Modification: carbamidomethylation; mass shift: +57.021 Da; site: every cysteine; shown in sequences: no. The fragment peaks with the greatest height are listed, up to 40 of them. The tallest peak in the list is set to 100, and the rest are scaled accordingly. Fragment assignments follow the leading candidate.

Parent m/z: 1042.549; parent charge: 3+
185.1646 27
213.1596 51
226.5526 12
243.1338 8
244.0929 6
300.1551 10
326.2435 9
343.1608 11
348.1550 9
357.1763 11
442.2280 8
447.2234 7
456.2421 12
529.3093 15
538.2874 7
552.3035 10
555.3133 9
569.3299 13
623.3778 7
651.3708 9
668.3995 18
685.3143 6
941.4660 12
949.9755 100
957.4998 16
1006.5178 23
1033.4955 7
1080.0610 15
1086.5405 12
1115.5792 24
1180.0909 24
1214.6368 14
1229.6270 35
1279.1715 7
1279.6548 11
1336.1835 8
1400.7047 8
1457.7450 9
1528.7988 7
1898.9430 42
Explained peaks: 529.3093 (y4); 957.4998 (y8); 1086.5405 (y9 +E); 1214.6368 (y10 +K); 1528.7988 (y13 +SNI); 1898.9430 (y17); 949.9755 (y17(2+)); 1006.5178 (y18(2+) +L); 1080.0610 (y19(2+) +F); 1115.5792 (y20(2+) +A); 1180.0909 (y21(2+) +E); 1229.6270 (y22(2+) +V); 1279.1715 (y23(2+) +V); 1336.1835 (y24(2+) +N); 1400.7047 (y25(2+) +E); 213.1596 (b2 +VL); 326.2435 (b3 +I); 569.3299 (b5 +EN); 668.3995 (b6 +V); 442.2280 (y7-17(2+)); 941.4660 (y17-17(2+)); 552.3035 (b5-17); 651.3708 (b6-17); 185.1646 (a2); 243.1338 (int IE); 244.0929 (int EN); 300.1551 (int VEA); 343.1608 (int ENV); 348.1550 (int EAF); 357.1763 (int IEN); 447.2234 (int VEAF); 456.2421 (int IENV)
Sequence: VLIENVVEAFLPGSESNIKEGEELPREK
Estimated probability: 0.50
Alternatives: VLIENVVEAFLPGSESNLKEGEELPREK, 0.50
The I/L forms fit the peaks equally well.

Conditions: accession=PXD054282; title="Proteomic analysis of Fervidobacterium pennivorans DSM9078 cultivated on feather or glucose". The sample under study is from Fervidobacterium pennivorans DSM 9078. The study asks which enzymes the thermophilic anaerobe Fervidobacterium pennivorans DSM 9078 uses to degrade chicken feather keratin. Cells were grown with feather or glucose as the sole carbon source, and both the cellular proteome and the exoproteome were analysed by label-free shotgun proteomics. Proteins were extracted by bead-beating, briefly run into SDS-PAGE as a single band, alkylated and digested with trypsin. Peptides were analysed on an Orbitrap Exploris 480 in data-dependent mode and quantified by spectral counting. Conditions of this sample: strain: DSM 9078; genome: CP003260. Protease: trypsin. Analysis was carried out on Orbitrap Exploris 480.